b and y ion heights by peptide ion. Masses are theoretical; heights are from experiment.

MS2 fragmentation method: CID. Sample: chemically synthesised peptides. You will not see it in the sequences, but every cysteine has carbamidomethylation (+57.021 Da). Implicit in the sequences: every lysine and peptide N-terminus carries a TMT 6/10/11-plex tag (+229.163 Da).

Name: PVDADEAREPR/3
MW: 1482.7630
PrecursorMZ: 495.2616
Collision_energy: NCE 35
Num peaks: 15
175.119 8 y_1
272.172 67 y_2
314.680 21 y_5++
379.201 25 y_6++
401.214 2 y_3
426.291 2 b_2
472.233 30 y_8++
541.318 23 b_3
542.285 14 b_8++
606.807 100 b_9++
612.355 2 b_4
628.353 1 y_5
655.333 3 b_10++
727.382 19 b_5
856.425 10 b_6

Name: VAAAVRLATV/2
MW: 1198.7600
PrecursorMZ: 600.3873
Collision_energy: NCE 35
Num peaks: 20
219.134 3 y_2
290.171 1 y_3
329.239 38 b_1
329.716 9 y_6++
399.263 39 b_6++
400.276 23 b_2
400.753 3 y_8++
455.805 6 b_7++
471.313 15 b_3
491.324 22 b_8++
541.848 27 b_9++
542.350 55 b_4
559.356 8 y_5
641.418 18 b_5
658.425 9 y_6
729.462 17 y_7
797.519 1 b_6
800.499 29 y_8
871.536 100 y_9
981.641 4 b_8

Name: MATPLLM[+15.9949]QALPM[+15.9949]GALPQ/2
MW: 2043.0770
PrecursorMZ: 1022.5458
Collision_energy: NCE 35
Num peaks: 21
357.213 3 y_3
432.248 2 b_2
533.295 5 b_3
632.307 1 y_6
729.360 65 y_7
743.432 3 b_5
842.444 7 y_8
856.516 4 b_6
913.481 2 y_9
1003.552 4 b_7
1041.540 1 y_10
1131.610 2 b_8
1188.575 3 y_11
1202.647 10 b_9
1301.659 2 y_12
1315.732 100 b_10
1511.796 3 y_14
1559.820 1 b_12
1612.844 1 y_15
1687.878 7 b_14
1800.962 42 b_15

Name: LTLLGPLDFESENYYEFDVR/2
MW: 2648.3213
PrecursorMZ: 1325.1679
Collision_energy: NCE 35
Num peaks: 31
444.302 27 b_2
536.283 7 y_4
557.386 54 b_3
665.325 5 y_5
670.470 70 b_4
727.492 50 b_5
824.544 2 b_6
828.389 12 y_6
937.628 14 b_7
961.926 2 y_15++
990.437 2 y_16++
991.452 10 y_7
1046.979 2 y_17++
1052.655 95 b_8
1103.521 10 y_18++
1105.495 29 y_8
1154.044 1 y_19++
1199.724 12 b_9
1234.537 9 y_9
1328.766 7 b_10
1415.798 5 b_11
1450.612 12 y_11
1544.841 13 b_12
1597.681 100 y_12
1658.884 8 b_13
1712.708 15 y_13
1821.947 9 b_14
1825.792 3 y_14
1922.844 41 y_15
1979.866 72 y_16
1985.010 6 b_15

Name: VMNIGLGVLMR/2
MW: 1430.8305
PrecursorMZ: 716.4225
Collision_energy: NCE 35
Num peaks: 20
306.159 3 y_2
329.239 36 b_1
419.243 5 y_3
429.765 2 y_8++
460.279 20 b_2
518.312 2 y_4
574.322 46 b_3
575.333 23 y_5
687.406 33 b_4
688.417 17 y_6
744.428 39 b_5
745.439 62 y_7
857.512 24 b_6
858.523 30 y_8
914.533 43 b_7
972.566 37 y_9
1013.602 43 b_8
1103.606 100 y_10
1126.686 30 b_9
1257.726 16 b_10

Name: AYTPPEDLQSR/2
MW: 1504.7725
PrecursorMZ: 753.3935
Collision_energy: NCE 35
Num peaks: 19
262.151 1 y_2
301.207 19 b_1
390.210 1 y_3
464.271 35 b_2
471.238 1 y_8++
503.294 89 y_4
521.762 17 y_9++
565.318 72 b_3
618.321 21 y_5
662.371 1 b_4
844.416 9 y_7
888.466 15 b_6
941.469 100 y_8
1003.493 80 b_7
1042.516 29 y_9
1116.578 8 b_8
1205.580 29 y_10
1244.636 5 b_9
1331.668 4 b_10